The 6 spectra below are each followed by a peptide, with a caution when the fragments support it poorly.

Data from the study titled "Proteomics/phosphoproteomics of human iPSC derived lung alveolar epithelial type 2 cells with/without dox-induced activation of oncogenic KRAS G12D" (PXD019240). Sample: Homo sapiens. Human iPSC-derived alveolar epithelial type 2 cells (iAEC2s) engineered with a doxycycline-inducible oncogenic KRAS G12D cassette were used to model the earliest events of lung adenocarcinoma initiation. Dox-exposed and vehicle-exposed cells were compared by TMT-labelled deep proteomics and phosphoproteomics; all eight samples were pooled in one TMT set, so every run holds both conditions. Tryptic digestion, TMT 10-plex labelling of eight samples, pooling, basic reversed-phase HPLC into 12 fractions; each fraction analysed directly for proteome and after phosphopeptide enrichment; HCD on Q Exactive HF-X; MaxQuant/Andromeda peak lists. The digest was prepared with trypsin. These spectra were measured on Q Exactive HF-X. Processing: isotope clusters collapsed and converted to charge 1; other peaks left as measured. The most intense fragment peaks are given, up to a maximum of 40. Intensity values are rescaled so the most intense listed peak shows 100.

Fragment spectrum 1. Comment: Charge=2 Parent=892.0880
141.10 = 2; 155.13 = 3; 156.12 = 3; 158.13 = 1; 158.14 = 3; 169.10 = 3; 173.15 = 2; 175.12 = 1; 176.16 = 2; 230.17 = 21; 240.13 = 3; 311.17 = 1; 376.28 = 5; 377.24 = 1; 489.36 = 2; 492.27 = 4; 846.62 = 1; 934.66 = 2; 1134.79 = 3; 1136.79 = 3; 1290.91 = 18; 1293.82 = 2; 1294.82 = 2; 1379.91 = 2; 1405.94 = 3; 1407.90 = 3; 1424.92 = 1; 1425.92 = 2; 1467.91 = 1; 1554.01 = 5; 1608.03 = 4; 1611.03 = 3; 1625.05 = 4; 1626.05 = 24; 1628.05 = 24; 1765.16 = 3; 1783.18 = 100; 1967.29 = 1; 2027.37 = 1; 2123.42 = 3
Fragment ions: {"y1": 376.28, "y2": 489.36, "y3": 846.62, "y5": 1290.91, "y6": 1405.94, "b1": 377.24, "b2": 492.27, "b5": 1293.82, "cleaved tag": 230.17, "b5 M+1": 1294.82}
Potential peptides:
1) [TMT6plex]-FDK[TMT6plex]SK[TMT6plex]LK[TMT6plex] selected as M+1 (prob. 70%)
2) other (prob. 30%)
Observed mass: 1782.161 Da (M+1 peak)

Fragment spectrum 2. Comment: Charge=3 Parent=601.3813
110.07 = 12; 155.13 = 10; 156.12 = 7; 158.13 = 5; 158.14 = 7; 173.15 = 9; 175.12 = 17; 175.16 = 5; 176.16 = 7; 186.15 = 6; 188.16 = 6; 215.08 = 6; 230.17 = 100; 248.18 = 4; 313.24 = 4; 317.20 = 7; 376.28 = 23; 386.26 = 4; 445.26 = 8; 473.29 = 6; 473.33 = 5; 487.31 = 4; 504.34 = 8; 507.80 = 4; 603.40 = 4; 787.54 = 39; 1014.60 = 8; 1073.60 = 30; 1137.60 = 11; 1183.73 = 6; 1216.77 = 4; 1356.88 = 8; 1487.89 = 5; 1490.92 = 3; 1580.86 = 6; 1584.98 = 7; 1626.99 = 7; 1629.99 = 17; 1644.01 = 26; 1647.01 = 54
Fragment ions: {"y1": 175.12, "y5": 787.54, "y8": 1356.88, "b1": 317.20, "b2": 445.26, "b5": 1014.60, "b5++": 507.80, "cleaved tag": 230.17}
Potential peptides:
1) [TMT6plex]-SQPK[TMT6plex]DLAAK[TMT6plex]R selected as M+1 (prob. 99%)
Mods: a TMT 6/10/11-plex tag on the N-terminus, a TMT 6/10/11-plex tag on K4 and a TMT 6/10/11-plex tag on K9; Share of listed intensity explained: 37%; Bonds covered: 4 of 9; Source protein: DNA (cytosine-5)-methyltransferase 1 (DNMT1, P26358); Location: 288-297; Observed mass: 1801.122 Da (M+1 peak)

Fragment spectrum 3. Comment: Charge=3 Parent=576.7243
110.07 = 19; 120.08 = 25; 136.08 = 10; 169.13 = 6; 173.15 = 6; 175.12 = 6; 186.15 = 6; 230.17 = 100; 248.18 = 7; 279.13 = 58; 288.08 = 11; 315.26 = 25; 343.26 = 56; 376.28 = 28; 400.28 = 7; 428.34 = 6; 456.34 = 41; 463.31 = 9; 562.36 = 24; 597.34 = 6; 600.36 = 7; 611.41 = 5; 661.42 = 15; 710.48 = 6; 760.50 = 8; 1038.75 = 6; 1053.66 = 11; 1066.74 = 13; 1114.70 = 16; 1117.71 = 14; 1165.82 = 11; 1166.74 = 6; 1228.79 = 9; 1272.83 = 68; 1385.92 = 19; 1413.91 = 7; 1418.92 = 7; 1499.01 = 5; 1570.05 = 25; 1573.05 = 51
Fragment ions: {"y1": 376.28, "y2": 562.36, "y3": 661.42, "y4": 760.50, "b1": 343.26, "b2": 456.34, "b6": 1066.74, "b7": 1165.82, "a1": 315.26, "a2": 428.34, "a6": 1038.75, "int. PGK[TMT6plex]V": 611.41, "int. PGK[TMT6plex]VV": 710.48, "cleaved tag": 230.17}
Potential peptides:
1) [TMT6plex]-LLPGK[TMT6plex]VVWK[TMT6plex] selected as M+1 (prob. 99%)
Mods: a TMT 6/10/11-plex tag on the N-terminus, a TMT 6/10/11-plex tag on K5 and a TMT 6/10/11-plex tag on K9; Share of listed intensity explained: 45%; Bonds covered: 6 of 8; Source protein: Calpain-6 (CAPN6, Q9Y6Q1); Location: 44-52; Observed mass: 1727.151 Da (M+1 peak)

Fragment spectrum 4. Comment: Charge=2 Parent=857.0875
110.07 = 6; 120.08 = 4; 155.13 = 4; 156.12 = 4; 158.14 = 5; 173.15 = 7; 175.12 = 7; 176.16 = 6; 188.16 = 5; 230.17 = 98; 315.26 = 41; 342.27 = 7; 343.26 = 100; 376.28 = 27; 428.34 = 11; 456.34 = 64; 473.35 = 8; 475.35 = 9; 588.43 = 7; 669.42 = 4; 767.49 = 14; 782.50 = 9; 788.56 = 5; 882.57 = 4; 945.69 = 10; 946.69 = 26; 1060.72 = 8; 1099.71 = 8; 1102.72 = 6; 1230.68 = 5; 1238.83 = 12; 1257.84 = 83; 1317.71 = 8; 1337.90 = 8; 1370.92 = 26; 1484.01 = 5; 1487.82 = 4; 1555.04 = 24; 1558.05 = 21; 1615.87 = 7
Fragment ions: {"y1": 376.28, "y2": 475.35, "y3": 588.43, "y4": 945.69, "y4++": 473.35, "y5": 1060.72, "b1": 343.26, "b2": 456.34, "b5": 767.49, "y7-H2O": 1238.83, "a1": 315.26, "a2": 428.34, "int. PVDK[TMT6plex]": 669.42, "int. PVDK[TMT6plex]L": 782.50, "cleaved tag": 230.17, "y4 M+1": 946.69}
Potential peptides:
1) [TMT6plex]-IIPVDK[TMT6plex]LVK[TMT6plex] selected as M+1 (prob. 99%)
Mods: a TMT 6/10/11-plex tag on the N-terminus, a TMT 6/10/11-plex tag on K6 and a TMT 6/10/11-plex tag on K9; Share of listed intensity explained: 63%; Bonds covered: 7 of 8; Source protein: Microtubule-associated protein RP/EB family member 1 (MAPRE1, Q15691); Location: 90-98; Observed mass: 1712.160 Da (M+1 peak)

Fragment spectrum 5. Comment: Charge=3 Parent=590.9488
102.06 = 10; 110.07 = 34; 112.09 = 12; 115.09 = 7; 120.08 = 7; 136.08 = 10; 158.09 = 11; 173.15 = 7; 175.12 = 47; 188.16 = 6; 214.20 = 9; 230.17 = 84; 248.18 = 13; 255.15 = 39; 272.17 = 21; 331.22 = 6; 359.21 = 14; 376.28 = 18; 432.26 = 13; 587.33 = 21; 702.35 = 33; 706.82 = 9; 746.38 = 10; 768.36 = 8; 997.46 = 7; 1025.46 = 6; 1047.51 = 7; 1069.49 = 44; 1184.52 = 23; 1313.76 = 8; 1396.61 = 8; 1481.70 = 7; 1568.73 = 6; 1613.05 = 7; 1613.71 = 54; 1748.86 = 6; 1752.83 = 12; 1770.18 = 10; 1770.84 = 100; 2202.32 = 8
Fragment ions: {"y1": 175.12, "y4": 432.26, "y7": 746.38, "y10": 1069.49, "y11": 1184.52, "y13++": 706.82, "b1": 359.21, "b3": 587.33, "b4": 702.35, "b7": 1025.46, "b11": 1396.61, "y1-NH3": 158.09, "a1": 331.22, "prec": 1770.84, "E immonium": 102.06, "R-NH3 immonium": 112.09, "cleaved tag": 230.17}
Potential peptides:
1) [TMT6plex]-ELDDATEANEGLSR and a sodium ion in place of a proton (+21.982 Da), position not fixed by the fragments (prob. 90%)
Source protein: Myosin-10 (MYH10, P35580); Location: 1906-1919; Observed mass: 1769.825 Da

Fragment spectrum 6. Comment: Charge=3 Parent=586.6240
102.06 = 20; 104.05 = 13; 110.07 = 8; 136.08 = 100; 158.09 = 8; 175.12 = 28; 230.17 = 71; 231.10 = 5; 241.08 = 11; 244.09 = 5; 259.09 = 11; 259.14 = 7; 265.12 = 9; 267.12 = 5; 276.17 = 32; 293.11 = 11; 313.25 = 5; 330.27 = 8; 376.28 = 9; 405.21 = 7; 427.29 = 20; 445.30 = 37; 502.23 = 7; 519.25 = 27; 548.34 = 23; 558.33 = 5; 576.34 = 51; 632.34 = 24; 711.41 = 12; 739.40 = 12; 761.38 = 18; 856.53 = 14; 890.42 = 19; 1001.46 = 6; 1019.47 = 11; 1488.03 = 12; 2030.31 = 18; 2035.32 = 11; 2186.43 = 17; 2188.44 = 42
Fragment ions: {"y1": 175.12, "y2": 276.17, "y3": 405.21, "y4": 519.25, "y5": 632.34, "y6": 761.38, "y7": 890.42, "y8": 1019.47, "b2": 445.30, "b3": 576.34, "b4": 739.40, "y1-NH3": 158.09, "y2-NH3": 259.14, "y4-NH3": 502.23, "y8-H2O": 1001.46, "b2-H2O": 427.29, "b3-H2O": 558.33, "a1": 330.27, "a3": 548.34, "a4": 711.41, "int. ET": 231.10, "int. EE-H2O": 241.08, "int. NE": 244.09, "int. EE": 259.09, "int. YE-CO": 265.12, "int. YE": 293.11, "E immonium": 102.06, "M immonium": 104.05, "Y immonium": 136.08, "cleaved tag": 230.17}
Potential peptides:
1) K[TMT6plex]SMYEEEINETR (prob. 95%)
Mods: a TMT 6/10/11-plex tag on K1; Share of listed intensity explained: 82%; Bonds covered: 10 of 11; Source protein: Lamin-B1 (LMNB1, P20700); Location: 209-220; Observed mass: 1756.850 Da